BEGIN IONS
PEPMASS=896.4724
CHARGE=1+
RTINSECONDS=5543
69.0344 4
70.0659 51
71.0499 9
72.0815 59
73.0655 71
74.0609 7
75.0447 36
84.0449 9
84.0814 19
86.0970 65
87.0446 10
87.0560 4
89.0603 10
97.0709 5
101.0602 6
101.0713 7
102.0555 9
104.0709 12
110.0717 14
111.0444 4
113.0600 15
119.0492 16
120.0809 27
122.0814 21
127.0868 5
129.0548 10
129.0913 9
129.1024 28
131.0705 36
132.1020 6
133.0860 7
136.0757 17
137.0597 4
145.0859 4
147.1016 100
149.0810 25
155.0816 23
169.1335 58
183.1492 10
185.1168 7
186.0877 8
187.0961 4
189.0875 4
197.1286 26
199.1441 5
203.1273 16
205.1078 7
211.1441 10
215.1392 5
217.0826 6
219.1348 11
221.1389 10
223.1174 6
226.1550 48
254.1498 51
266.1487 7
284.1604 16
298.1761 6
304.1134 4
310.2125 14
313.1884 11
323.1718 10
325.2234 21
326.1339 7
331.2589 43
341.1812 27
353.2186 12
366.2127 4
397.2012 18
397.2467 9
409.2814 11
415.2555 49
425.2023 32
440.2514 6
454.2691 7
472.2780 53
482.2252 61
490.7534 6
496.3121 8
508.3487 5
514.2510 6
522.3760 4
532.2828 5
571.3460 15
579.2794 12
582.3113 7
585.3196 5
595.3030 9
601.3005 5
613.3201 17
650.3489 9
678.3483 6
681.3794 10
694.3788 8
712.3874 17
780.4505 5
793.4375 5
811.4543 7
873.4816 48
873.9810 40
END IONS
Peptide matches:
#1 [Gln->pyro-Glu]-QDVVGPVSL [99%]
Error: +0.0 ppm | Share of listed intensity explained: 33% | Bonds covered: 6 of 8 | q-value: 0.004 | Protein: A-kinase anchor protein 13 (AKAP13, Q12802) | Organism: Homo sapiens | Observed mass: 895.465 Da
What each peak is:
m/z 70.0659: imm. P
m/z 72.0815: imm. V
m/z 84.0449: a1
m/z 86.0970: imm. L/I
m/z 101.0713: imm. Q
m/z 132.1020: y1
m/z 219.1348: y2
m/z 254.1498: int VGP
m/z 266.1487: int PVS-H2O
m/z 284.1604: int PVS
m/z 326.1339: b3
m/z 341.1812: int GPVS
m/z 353.2186: int VVGP
m/z 397.2467: y4-H2O
m/z 415.2555: y4
m/z 425.2023: b4
m/z 454.2691: y5-H2O
m/z 472.2780: y5
m/z 482.2252: b5
m/z 571.3460: y6
m/z 579.2794: b6
m/z 650.3489: a7
m/z 678.3483: b7

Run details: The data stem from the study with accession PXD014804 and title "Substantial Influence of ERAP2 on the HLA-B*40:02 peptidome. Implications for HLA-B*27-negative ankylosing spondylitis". The material is from Homo sapiens. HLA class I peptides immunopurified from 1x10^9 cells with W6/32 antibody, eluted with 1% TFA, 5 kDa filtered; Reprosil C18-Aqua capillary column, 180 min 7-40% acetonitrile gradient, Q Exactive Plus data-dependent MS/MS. Experimental condition: strain: HMy2.C1R transfected with HLA-B*40:02; material: B lymphoblastoid cells; extract: HLA class I-bound peptides (W6/32 immunoaffinity, acid elution). The peptides were analyzed without enzymatic digestion. Fragmentation type: HCD.